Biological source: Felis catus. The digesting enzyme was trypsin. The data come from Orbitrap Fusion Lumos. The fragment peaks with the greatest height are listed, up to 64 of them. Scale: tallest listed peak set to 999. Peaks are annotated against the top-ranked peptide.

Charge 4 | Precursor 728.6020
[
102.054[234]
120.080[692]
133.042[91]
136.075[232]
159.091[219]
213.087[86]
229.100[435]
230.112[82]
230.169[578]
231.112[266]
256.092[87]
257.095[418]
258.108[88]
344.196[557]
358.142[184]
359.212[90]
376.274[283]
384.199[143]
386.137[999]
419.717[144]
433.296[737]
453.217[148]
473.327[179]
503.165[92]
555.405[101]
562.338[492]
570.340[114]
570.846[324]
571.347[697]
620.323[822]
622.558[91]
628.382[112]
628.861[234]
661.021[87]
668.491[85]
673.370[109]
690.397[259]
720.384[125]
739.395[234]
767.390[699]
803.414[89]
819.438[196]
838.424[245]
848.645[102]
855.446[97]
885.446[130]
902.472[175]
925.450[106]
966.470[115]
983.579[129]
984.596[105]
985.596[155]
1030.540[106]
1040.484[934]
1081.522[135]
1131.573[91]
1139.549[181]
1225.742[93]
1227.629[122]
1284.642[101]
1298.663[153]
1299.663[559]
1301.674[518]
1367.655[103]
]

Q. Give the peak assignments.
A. y1 (376.274); y2 (433.296); y3 (562.338); y4 (690.397); y5 (819.438); y6 (966.470); b1 (359.212); b3 (620.323); b4 (767.390); b5 (838.424); b6 (925.450); b7 (1040.484); b8 (1139.549); b10 (1367.655); y4-17 (673.370); y6-64 (902.472); y7-64 (1030.540); y8-64 (1131.573); a4 (739.395); immonium E (102.054); immonium F (120.080); immonium Y (136.075); immonium W (159.091); tag ion (230.169)

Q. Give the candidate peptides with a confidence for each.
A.
  (+229.16)-EFNFASDVLDYWTQM(+15.99)EQEGK(+229.16) [high, 99%]

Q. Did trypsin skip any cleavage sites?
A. Missed sites: 0.

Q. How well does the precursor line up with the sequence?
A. Against the calculated m/z of 728.6020, the error is 0.0 ppm.